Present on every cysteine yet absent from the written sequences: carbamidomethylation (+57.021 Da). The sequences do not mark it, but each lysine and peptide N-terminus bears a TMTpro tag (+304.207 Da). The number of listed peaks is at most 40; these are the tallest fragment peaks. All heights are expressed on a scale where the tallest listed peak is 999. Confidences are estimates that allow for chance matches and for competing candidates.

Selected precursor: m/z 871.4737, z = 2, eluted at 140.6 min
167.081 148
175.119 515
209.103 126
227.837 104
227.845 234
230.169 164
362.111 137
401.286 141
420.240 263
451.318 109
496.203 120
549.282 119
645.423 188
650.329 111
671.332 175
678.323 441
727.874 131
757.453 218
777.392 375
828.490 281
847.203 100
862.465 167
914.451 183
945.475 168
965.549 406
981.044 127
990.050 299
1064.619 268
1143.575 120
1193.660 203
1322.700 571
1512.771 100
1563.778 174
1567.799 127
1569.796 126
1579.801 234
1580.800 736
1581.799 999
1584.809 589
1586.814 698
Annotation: y1 (175.119), y3 (401.286), y7 (757.453), y8 (828.490), y9 (965.549), y10 (1064.619), y11 (1193.660), y12 (1322.700), b1 (420.240), b2 (549.282), b3 (678.323), b4 (777.392), b5 (914.451), b10++ (671.332), b11++ (727.874), a3 (650.329), parent-H2O++ (862.465), internal HA (209.103)
Peptide: DEEVHAGLGELLR
Probability: 0.99
Also possible: n/a
Molecular formula: C69[13C]7H125N19[15N]2O25
Calculated mass: 1740.9331 Da
Error: -0.1 ppm
Explained intensity: 45%
Cleavages seen: 9 of 12
Protein: Serpin H1 (SERPINH1, P50454)
Location: 104-116
Protein's organism: Homo sapiens
Neutral mass: 1740.933 Da
Order not fixed by the main ion series: G7-E10

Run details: Origin (species): Homo sapiens. Sample conditions: method: TMTpro 18-plex, Orbitrap HCD MS2. The peptides result from digestion with trypsin. Ion dissociation was performed by HCD.